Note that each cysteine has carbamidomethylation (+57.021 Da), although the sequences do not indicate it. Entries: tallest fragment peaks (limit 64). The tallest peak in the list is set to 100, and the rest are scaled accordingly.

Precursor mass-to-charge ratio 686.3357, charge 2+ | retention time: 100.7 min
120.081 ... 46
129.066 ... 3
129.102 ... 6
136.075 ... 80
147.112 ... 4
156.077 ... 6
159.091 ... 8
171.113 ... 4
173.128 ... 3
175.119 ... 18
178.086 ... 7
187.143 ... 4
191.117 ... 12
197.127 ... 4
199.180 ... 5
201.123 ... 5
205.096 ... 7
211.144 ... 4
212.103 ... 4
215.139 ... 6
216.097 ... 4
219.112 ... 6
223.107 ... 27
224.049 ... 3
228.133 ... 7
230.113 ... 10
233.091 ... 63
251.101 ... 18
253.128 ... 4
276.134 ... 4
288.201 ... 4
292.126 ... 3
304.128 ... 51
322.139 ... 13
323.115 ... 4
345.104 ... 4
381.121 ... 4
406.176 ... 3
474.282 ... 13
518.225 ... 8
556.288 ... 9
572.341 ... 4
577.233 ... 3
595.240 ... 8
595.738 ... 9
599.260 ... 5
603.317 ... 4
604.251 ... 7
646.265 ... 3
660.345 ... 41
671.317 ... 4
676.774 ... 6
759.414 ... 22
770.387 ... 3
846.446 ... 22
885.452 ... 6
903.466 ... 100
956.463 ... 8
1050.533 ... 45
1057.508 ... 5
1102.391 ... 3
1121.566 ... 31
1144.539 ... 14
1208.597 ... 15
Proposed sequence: YSAFGSVGEWLR
How sure: near certain
Monoisotopic mass: 1370.6619 Da
Precursor mass error: -3.7 ppm
Matched intensity: 76%
Bond coverage: 11 of 11
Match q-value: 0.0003
Precursor neutral mass: 1370.657 Da
Order taken from the database: none
Assigned peaks: 175.119 [y1 +R]; 288.201 [y2 +L]; 474.282 [y3 +W]; 603.317 [y4 +E]; 660.345 [y5 +G]; 759.414 [y6 +V]; 846.446 [y7 +S]; 903.466 [y8 +G]; 1050.533 [y9 +F]; 1121.566 [y10 +A]; 1208.597 [y11 +S]; 251.101 [b2 +YS]; 322.139 [b3 +A]; 885.452 [y8-H2O]; 233.091 [b2-H2O]; 304.128 [b3-H2O]; 223.107 [a2]; 191.117 [internal-AF-CO]; 205.096 [internal-FG]; 219.112 [internal-AF]; 276.134 [internal-AFG]; 292.126 [internal-FGS]; 120.081 [immonium F]; 136.075 [immonium Y]; 159.091 [immonium W]

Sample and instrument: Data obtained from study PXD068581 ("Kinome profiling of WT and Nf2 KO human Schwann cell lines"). The sample material stems from Homo sapiens. Sample details: strain: hTERT ipn02.3 2lambda Schwann cell line; material: cultured Schwann cells; genotype: NF2 knockout; clone: NF2 knockout clone 3; medium: DMEM with 10% fetal bovine serum; extract: multiplexed kinase inhibitor bead (MIB) enrichment. Protein digestion was performed with trypsin. Mass spectrometer: Q Exactive HF. Fragmentation method: HCD.